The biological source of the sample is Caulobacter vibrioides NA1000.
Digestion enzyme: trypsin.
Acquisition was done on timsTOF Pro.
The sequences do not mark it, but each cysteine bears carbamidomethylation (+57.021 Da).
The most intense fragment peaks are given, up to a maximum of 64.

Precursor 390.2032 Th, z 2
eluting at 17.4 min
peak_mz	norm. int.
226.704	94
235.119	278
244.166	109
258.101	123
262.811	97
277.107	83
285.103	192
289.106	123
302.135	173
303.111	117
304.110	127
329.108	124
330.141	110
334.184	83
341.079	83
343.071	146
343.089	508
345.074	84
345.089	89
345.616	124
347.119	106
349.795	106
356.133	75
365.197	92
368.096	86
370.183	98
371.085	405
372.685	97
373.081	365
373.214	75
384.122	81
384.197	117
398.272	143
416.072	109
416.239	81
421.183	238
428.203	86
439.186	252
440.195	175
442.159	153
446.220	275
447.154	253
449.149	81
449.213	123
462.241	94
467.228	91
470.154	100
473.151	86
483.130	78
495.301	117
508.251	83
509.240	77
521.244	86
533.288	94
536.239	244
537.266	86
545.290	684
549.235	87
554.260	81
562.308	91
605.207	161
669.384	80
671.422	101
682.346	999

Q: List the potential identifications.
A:
1. PHVDSPK (95%)

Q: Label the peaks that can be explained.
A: 244.166 [y2] | 446.220 [y4] | 545.290 [y5] | 682.346 [y6] | 235.119 [b2] | 334.184 [b3] | 449.213 [b4] | 536.239 [b5] | 428.203 [y4-H2O] | 508.251 [a5] | 302.135 [internal-VDS]

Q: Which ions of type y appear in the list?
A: y2, y4, y5 and y6.

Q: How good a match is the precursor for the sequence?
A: The theoretical value, m/z 390.2060, yields a relative error of -7.1 ppm.

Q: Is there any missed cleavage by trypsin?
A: None.